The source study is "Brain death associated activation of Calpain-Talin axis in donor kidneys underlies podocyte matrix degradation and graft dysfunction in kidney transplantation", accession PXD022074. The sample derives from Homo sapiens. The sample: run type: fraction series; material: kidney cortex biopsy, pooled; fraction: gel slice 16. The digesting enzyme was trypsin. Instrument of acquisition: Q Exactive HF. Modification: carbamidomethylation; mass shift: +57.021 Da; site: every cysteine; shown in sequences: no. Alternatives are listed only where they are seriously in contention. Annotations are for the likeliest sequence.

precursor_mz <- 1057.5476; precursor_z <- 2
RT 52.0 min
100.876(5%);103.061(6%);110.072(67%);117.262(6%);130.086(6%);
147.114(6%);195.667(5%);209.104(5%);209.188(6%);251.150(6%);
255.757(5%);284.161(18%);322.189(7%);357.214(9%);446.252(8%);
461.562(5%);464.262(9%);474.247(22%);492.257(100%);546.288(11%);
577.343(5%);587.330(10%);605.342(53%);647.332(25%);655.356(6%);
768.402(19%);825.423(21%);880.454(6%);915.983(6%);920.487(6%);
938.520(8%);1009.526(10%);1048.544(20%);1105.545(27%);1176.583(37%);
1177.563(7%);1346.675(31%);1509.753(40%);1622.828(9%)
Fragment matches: 492.26: b5, 110.07: Imm-H, 605.34: b6, 1509.75: y15, 1176.58: y12, 1346.68: y14, 1105.55: y11, 647.33: y6, 474.25: b5-H2O, 825.42: b8, 1048.54: y10, 768.40: b7, 284.16: b3, 546.29: y5, 587.33: b6-H2O, 464.26: a5, 357.21: y3-NH3, 1622.83: y16, 938.52: b9, 322.19: int(IAH), 147.11: y1, 130.09: y1-NH3, 880.45: y17^2+, 915.98: y18^2+, 251.15: int(HL), 920.49: b9-H2O, 577.34: a6, 209.10: int(AH)
Sequences that fit:
1) [Acetyl]-AGIAHLYGIAGSTNVTGDQVK	highly likely
PTMs: acetylation on the N-terminus
Calculated mass: 2113.0804 Da
Precursor mass error: +0.1 ppm
Matched intensity: 90%
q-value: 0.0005
Species: Homo sapiens
Measured neutral mass: 2113.081 Da
Residues the ladder does not order: A1-I3, S12-V15, G17-V20